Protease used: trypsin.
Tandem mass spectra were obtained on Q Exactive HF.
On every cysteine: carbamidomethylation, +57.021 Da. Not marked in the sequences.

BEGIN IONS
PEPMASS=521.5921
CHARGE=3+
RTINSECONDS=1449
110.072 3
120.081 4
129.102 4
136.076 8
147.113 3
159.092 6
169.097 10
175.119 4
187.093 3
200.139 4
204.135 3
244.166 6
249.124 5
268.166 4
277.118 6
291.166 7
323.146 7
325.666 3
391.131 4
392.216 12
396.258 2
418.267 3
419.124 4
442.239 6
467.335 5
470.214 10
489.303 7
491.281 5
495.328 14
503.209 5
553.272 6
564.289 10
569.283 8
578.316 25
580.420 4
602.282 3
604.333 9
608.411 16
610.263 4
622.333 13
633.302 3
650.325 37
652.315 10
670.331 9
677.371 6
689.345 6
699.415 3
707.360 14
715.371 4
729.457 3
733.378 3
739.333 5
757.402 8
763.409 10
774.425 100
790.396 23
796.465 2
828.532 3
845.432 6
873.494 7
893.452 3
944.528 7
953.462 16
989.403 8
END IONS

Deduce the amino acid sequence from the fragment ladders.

With m/z 521.5921 and charge 3+, the precursor has a neutral mass of 1561.754 Da.

y ladder, starting at 19.018 for water plus a proton, read from the C-terminus:
y1 147.113: +128.095 = K
y2 204.135: +57.022 = G
y3 291.166: +87.031 = S
y4 392.216: +101.050 = T
y5 491.281: +99.065 = V
y6 578.316: +87.035 = S
y7 707.360: +129.044 = E
MH+ - last y ion: 855.40 = an unread stretch

b ladder from the N-terminus, baseline proton = 1.007:
b? 323.146: +322.139 = an unread stretch
b? 470.214: +147.068 = F
b? 569.283: +99.069 = V
b? 670.331: +101.048 = T

Across the two ladders, b 670.331 to the complement of y 707.360: 186.08 = W

Putting the steps together: (322.139 Da)FVTWESVTSGK. This is not a full sequence.

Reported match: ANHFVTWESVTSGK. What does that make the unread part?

ANH weighs 322.139, for the gap of 322.139.
Peptide mass: 1561.753 Da (calculated).

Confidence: confident, 99%
Interpreted peaks:
- imm(H), 110.072
- imm(F), 120.081
- y1-H2O, 129.102
- y1, 147.113
- imm(W), 159.092
- y2, 204.135
- y3, 291.166
- b3, 323.146
- y4, 392.216
- b4, 470.214
- y5, 491.281
- b5, 569.283
- y6, 578.316
- b6-H2O, 652.315
- b6, 670.331
- y12++, 689.345
- y7, 707.360